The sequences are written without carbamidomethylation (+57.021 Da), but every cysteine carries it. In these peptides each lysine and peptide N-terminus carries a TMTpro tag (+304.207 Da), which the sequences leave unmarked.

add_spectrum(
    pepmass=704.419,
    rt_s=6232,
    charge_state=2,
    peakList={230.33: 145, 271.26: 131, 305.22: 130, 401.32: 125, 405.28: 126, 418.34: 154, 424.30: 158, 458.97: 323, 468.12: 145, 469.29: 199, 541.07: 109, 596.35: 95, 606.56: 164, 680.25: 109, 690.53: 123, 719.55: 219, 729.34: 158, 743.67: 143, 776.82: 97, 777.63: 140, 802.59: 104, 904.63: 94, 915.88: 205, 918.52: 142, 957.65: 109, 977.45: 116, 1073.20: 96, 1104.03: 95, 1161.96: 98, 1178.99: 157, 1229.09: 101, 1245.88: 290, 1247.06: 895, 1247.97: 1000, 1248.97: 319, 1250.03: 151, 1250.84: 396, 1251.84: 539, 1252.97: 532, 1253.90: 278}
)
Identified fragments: y3 +LIR at 401.32, y6 +IQC at 802.59, y7 +L at 915.88, b3 +STL at 606.56, b4 +I at 719.55, y2-NH3 at 271.26
Possible identities: {"STLIQCLIR": "strong"}
PTMs: only the fixed ones | Formula: C55[13C]7H111N15[15N]2O17S | Bonds covered: 4 of 8 | Neutral mass: 1406.823 Da

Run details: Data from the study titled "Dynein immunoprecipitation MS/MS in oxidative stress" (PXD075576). Organism of origin: Homo sapiens. For digestion, trypsin was used. For these measurements the instrument was Orbitrap Eclipse and fragmentation was done by HCD. Fragment masses are of low resolution, good to about 0.5 m/z.